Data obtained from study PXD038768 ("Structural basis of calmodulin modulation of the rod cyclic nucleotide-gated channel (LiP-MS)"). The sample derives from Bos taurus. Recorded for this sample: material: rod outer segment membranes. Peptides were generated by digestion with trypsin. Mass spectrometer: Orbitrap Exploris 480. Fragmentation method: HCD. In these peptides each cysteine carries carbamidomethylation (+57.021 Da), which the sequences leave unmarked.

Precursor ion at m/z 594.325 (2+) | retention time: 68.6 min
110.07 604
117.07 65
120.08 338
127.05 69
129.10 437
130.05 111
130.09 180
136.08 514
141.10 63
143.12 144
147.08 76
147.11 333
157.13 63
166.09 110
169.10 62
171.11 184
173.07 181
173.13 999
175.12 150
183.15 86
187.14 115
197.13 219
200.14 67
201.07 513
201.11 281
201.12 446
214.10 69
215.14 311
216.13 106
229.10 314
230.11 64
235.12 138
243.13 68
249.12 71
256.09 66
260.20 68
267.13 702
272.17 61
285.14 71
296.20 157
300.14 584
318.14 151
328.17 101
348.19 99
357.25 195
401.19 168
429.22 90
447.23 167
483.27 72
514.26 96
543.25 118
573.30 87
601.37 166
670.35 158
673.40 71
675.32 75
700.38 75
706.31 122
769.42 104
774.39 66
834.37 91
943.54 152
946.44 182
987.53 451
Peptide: SIGSNQPFPIK
Confidence in the match: 99%
Bond coverage: 5 of 10
Source protein: Palmitoyltransferase ZDHHC20 (ZDHHC20, Q0VC89)
Observed mass: 1186.635 Da
Residues whose order the peaks leave open: S1-I2, G3-Q6, P7-F8
Matched peaks: 147.11 [y1], 260.20 [y2], 357.25 [y3], 601.37 [y5], 987.53 [y9], 201.12 [b2], 129.10 [y1-H2O], 130.09 [y1-NH3], 173.13 [a2], 120.08 [imm(F)]